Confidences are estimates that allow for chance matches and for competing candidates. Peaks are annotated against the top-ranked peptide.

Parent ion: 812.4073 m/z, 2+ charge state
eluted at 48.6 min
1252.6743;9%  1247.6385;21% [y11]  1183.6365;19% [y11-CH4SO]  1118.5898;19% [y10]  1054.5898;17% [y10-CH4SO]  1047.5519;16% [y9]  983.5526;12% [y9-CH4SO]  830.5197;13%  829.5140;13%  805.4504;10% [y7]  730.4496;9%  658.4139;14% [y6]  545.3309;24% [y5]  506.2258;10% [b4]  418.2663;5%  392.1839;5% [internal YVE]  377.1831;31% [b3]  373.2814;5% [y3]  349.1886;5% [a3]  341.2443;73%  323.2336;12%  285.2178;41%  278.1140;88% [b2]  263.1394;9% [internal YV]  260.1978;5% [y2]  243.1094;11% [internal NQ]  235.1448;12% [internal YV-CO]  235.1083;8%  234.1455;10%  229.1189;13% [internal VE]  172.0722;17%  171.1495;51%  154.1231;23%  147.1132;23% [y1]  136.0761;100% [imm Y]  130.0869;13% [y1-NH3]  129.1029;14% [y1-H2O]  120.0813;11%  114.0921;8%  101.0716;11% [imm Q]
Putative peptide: (carb)-AYVEANQM(ox)LGDLIK - high
Chemical formula: C70H114N18O24S | Theoretical neutral mass: 1622.7974 Da | Share of listed intensity explained: 63% | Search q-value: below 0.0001 | Observed mass: 1622.800 Da

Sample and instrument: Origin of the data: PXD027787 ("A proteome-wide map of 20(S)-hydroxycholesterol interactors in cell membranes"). Source organism: Mus musculus. The sample: strain: NIH3T3; material: cell lysate; extract: biotinylated 20(S)-hydroxycholesterol probe pulldown. Digestion enzyme: trypsin. Fragmentation by HCD.